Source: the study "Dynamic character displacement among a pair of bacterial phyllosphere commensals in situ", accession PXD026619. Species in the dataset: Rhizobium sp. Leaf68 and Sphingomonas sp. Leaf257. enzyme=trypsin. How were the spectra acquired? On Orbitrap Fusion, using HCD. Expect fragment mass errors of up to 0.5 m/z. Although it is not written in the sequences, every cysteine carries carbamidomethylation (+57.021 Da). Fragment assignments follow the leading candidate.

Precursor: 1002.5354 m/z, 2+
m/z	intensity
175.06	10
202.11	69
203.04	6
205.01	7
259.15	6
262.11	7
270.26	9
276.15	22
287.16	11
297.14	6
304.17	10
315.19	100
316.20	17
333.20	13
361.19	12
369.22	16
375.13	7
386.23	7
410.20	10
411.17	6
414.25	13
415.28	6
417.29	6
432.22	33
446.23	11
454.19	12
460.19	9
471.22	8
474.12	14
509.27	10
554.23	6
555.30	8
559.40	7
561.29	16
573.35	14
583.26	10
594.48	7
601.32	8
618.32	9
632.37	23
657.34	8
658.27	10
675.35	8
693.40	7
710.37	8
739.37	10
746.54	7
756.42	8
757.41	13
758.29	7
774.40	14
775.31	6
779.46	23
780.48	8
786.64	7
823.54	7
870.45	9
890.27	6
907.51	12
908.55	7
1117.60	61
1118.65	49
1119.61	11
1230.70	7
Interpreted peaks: 175.06 is y1 +R, 276.15 is y2 +T, 375.13 is y3 +V, 432.22 is y4 +G, 561.29 is y5 +E, 632.37 is y6 +A, 779.46 is y7 +F, 907.51 is y8 +Q, 1117.60 is y10 +PL, 559.40 is y10²⁺, 1230.70 is y11 +L, 202.11 is b2 +SN, 315.19 is b3 +L, 414.25 is b4 +V, 471.22 is b5 +G, 618.32 is b6 +M[+15.9949], 675.35 is b7 +G, 774.40 is b8 +V, 259.15 is y2-NH3, 297.14 is b3-H2O, 454.19 is b5-NH3, 601.32 is b6-NH3, 657.34 is b7-H2O, 658.27 is b7-NH3, 756.42 is b8-H2O, 757.41 is b8-NH3, 870.45 is b9-NH3, 287.16 is a3, 386.23 is a4, 746.54 is a8, 758.29 is b8-NH3 isotope, 775.31 is b8 isotope, 780.48 is y7 isotope, 908.55 is y8 isotope, 1118.65 is y10 isotope
Candidate peptides:
1) SNLVGM[+15.9949]GVLPLQFAEGVTR - 99%
PTMs: oxidation on M6
Molecular formula: C88H146N24O27S
Monoisotopic mass: 2003.0510 Da
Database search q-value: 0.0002
Source protein: Aconitate hydratase (acnA, A0ABU5LTU5)
Order not fixed by the main ion series: S1-N2, P10-L11